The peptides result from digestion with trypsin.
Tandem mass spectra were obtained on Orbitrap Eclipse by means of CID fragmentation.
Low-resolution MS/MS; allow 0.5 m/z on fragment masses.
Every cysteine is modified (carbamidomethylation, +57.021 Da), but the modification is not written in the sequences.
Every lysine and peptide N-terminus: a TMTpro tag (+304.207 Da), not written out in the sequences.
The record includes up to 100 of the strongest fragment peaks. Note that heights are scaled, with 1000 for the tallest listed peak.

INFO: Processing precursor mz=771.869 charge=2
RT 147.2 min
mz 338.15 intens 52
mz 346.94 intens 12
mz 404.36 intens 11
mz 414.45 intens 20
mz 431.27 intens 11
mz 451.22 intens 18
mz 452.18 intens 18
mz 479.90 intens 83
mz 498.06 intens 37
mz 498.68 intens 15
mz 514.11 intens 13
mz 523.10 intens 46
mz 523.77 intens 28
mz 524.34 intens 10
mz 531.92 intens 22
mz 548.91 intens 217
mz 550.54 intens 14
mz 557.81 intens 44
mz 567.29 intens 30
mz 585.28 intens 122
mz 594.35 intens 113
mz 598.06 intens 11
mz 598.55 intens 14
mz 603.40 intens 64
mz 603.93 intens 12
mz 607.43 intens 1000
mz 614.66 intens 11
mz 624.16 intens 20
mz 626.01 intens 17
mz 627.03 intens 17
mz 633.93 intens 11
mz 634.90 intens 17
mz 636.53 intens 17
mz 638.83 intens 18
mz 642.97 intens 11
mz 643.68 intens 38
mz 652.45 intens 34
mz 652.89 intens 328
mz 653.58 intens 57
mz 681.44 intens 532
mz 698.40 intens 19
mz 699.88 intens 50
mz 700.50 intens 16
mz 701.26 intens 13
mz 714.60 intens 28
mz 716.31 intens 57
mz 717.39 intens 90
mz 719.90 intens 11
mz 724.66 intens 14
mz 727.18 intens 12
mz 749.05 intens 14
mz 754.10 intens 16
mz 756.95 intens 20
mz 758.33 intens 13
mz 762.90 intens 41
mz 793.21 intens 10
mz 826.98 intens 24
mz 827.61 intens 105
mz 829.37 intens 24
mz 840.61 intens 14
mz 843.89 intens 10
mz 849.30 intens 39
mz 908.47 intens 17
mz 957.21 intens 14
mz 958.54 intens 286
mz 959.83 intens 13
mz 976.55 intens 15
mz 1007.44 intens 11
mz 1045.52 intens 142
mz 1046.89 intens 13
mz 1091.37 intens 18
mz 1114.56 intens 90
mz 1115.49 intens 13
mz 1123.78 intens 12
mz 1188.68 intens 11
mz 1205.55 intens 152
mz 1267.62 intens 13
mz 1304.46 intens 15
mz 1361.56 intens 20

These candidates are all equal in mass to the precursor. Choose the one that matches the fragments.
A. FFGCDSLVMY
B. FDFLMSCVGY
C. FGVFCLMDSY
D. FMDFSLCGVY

It is B, FDFLMSCVGY. Tally of matched b and y ions: 4 for A, 16 for B, 3 for C and 8 for D.

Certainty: 0.99
Ions assigned: y3 at 338.15; y5 at 585.28; y6 at 716.31; precursor-H2O++ at 762.90; b4 at 827.61; y7 at 829.37; b5 at 958.54; b6 at 1045.52; b7 at 1205.55; b9 at 1361.56